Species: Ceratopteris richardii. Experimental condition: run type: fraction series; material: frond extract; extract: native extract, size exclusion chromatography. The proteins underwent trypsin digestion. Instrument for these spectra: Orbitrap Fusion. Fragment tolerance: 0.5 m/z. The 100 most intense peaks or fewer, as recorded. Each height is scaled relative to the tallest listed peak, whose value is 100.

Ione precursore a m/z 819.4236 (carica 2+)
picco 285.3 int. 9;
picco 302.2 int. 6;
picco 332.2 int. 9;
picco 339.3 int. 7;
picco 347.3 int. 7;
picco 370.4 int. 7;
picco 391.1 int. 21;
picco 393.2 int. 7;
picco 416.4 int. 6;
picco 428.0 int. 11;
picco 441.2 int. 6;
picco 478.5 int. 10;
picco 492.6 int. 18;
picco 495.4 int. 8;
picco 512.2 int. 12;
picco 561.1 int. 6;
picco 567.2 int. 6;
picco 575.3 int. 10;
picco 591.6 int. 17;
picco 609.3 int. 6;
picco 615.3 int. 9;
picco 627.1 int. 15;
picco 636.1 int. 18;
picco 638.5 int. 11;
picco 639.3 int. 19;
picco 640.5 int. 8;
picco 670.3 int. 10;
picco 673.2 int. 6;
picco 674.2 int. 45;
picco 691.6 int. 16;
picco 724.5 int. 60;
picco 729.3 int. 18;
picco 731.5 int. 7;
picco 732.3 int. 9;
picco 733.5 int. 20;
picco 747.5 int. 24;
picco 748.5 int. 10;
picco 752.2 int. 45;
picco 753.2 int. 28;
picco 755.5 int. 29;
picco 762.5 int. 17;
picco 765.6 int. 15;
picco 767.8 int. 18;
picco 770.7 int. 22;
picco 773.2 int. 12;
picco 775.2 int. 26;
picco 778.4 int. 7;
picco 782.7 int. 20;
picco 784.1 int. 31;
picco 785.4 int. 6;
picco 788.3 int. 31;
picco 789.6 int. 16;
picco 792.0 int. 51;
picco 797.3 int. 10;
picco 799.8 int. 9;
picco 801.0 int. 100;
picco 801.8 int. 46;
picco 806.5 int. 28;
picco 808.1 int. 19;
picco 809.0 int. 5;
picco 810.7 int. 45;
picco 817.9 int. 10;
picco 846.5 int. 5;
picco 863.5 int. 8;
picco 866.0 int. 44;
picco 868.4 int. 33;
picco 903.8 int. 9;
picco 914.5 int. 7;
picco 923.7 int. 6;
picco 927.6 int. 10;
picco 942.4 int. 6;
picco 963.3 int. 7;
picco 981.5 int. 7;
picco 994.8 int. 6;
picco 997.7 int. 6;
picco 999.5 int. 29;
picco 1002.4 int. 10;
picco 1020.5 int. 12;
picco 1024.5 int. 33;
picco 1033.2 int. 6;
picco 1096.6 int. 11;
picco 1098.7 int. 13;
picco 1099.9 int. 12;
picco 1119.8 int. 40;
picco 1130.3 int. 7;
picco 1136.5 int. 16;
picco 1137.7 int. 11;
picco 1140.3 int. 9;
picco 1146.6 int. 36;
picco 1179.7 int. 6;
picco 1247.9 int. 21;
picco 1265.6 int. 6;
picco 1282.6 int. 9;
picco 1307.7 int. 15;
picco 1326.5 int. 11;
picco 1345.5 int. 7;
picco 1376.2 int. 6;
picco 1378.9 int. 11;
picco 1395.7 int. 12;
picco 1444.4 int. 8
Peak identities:
391.1: y3
512.2: y9²⁺
615.3: b6
639.3: y5
640.5: y5 isotope
752.2: y6
753.2: y6 isotope
773.2: b8
810.7: precursor-H2O²⁺
868.4: b9-H2O
981.5: b10-H2O
999.5: b10
1136.5: y10
1146.6: b11
1265.6: y11
Leading candidate: GVSEEISAILFTESR (0.98)
PTMs: none; Formula: C71H116N18O26; Precursor error: +1.1 ppm; Intensity explained: 20%; Backbone bonds with an ion: 8 of 14; Protein's organism: Ceratopteris richardii; Measured neutral mass: 1636.833 Da; Order not fixed by the main ion series: G1-E4, S7-A8, E13-R15